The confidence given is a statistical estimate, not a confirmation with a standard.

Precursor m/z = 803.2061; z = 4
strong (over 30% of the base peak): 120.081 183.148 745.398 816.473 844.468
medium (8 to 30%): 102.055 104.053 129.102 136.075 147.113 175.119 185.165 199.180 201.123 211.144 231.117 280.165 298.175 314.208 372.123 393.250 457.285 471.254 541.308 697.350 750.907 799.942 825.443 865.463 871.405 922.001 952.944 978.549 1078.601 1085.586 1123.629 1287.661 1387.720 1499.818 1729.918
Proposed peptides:
* RVIGDFGVPISILIMVLVDSFIKGTYTQK | 0.99
Modifications: none
Bonds covered: 15 of 28
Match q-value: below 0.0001
From protein: Band 3 anion transport protein (Slc4a1, P04919)
Protein positions: 621-649
Species: Mus musculus
Measured neutral mass: 3208.795 Da
Stretches of unproven order: R1-D5, F6-G7, S11-I12, L17-V18, D19-S20, F21-I22, G24-Q28
Ion assignments: 844.468 b(8); 745.398 b(7); 120.081 b(2)-NH3^2; 816.473 a(8); 183.148 int PI-CO; 129.102 y(1)-H2O; 1078.601 y(19)^2; 136.075 imm Y; 280.165 int PIS-H2O; 211.144 int PI; 922.001 y(16)^2; 298.175 int PIS; 1287.661 y(11); 865.463 y(15)^2; 541.308 b(5); 1499.818 y(13); 147.113 y(1); 978.549 y(17)^2; 825.443 y(7); 799.942 y(14)^2; 697.350 y(6); 201.123 int IS; 457.285 int LIMV; 104.053 imm M; 1085.586 y(9); 1123.629 b(11)-H2O; 314.208 int ISI; 1729.918 y(15); 231.117 int MV; 471.254 b(9)^2

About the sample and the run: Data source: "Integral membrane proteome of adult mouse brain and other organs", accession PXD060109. The specimen is from Mus musculus. Proteins were subjected to digestion with trypsin.